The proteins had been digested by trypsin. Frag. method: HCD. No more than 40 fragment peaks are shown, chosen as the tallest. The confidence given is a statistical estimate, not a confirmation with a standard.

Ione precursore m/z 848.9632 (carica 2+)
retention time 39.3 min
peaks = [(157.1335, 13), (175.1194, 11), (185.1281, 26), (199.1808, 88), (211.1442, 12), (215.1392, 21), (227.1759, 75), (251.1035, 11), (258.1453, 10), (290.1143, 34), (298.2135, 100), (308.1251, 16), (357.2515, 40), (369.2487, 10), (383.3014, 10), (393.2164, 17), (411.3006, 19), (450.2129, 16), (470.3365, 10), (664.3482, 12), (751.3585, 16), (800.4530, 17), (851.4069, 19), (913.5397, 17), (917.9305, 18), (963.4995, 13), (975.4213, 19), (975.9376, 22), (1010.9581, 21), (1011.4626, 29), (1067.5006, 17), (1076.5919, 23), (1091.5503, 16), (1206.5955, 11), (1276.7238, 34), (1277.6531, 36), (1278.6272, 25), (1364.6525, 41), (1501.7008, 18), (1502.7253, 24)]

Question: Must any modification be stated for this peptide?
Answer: No.

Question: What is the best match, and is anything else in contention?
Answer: YSGISLYISNELPLK
Assignment confidence: 99%
Runners-up: -

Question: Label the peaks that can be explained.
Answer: 251.1035 (b_2), 258.1453 (int. SGI), 290.1143 (b_3-H2O), 308.1251 (b_3), 357.2515 (y_3), 470.3365 (y_4), 800.4530 (y_7), 913.5397 (y_8), 1276.7238 (y_11)
Another precursor seems to contribute: LIALLANGEFHSGEQLGETLGMSR, charge 3, m/z 848.44; its peaks: 175.1194 (y_1), 227.1759 (b_2), 298.2135 (b_3), 411.3006 (b_4), 450.2129 (y_4), 664.3482 (y_6), 963.4995 (y_9), 1091.5503 (y_10), 1364.6525 (y_13)